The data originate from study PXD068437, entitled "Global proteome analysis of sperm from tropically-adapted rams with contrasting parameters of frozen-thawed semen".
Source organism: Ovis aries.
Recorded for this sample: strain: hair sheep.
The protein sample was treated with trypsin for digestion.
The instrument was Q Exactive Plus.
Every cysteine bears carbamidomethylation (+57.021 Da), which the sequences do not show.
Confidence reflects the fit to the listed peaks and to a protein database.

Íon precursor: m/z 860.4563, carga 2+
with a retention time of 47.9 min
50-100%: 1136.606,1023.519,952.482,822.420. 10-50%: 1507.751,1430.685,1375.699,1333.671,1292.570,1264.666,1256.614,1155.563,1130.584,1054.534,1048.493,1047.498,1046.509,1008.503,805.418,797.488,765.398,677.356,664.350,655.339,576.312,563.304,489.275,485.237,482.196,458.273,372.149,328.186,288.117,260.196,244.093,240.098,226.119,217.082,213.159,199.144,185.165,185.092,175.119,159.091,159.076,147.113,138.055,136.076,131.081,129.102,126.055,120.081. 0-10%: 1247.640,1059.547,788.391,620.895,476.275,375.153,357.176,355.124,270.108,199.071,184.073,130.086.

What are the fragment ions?
175.119 y1; 489.275 y4; 576.312 y5; 677.356 y6; 805.418 y7; 952.482 y8; 1023.519 y9; 1136.606 y10; 1264.666 y11; 1507.751 y13; 213.159 b2; 328.186 b3; 788.391 y7-NH3; 1247.640 y11-NH3; 1375.699 y12-NH3; 185.165 a2; 357.176 internal-LDQ; 372.149 internal-DQQ; 485.237 internal-LDQQ; 120.081 imm(F)

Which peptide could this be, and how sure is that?
  VLDQQLAFQTSSLNR (prob. 99%)
Likely interfering peptide: SAESSTFWGTTSSELK, 2+, precursor 859.40. Ions: 147.113 y1; 159.076 b2; 260.196 y2; 288.117 b3; 375.153 b4; 563.304 y5; 664.350 y6; 765.398 y7; 822.420 y8; 1008.503 y9; 1155.563 y10; 1256.614 y11; 1430.685 y13